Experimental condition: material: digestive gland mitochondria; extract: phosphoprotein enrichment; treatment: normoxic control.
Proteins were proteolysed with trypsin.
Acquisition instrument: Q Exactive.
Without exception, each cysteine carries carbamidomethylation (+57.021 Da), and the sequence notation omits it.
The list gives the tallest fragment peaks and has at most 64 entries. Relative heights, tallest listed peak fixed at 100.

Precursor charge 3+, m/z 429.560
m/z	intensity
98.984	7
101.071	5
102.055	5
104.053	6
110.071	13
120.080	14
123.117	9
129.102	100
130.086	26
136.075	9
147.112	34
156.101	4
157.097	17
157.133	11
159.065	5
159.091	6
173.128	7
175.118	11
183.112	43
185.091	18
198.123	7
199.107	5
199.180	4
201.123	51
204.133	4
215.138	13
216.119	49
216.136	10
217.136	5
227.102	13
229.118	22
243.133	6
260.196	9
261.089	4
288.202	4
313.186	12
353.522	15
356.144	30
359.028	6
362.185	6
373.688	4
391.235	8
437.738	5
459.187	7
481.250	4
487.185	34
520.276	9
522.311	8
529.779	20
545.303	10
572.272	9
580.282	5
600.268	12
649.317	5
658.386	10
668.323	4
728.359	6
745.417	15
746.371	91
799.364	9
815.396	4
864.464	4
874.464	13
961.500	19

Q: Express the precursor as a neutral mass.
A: 1285.658 Da, which is the difference m/z − 1.00728 multiplied by 3.

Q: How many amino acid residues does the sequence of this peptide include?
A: Residues: 11.

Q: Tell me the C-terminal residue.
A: Lysine, K.

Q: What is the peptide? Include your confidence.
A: {"LDPSKPEEMIK": 0.99}

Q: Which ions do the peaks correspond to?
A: imm E (102.055), imm M (104.053), y1-H2O (129.102), y1-NH3 (130.086), y1 (147.112), a2 (201.123), b2 (229.118), y2 (260.196), int(PSK) (313.186), y9³⁺ (353.522), int(PEE) (356.144), y6²⁺ (373.688), y3 (391.235), y7²⁺ (437.738), y8²⁺ (481.250), int(PEEM) (487.185), y4 (520.276), y9²⁺ (529.779), int(PEEMI) (600.268), y5 (649.317), int(PSKPEE) (668.323), y6-H2O (728.359), y6 (746.371), y7 (874.464), y8 (961.500)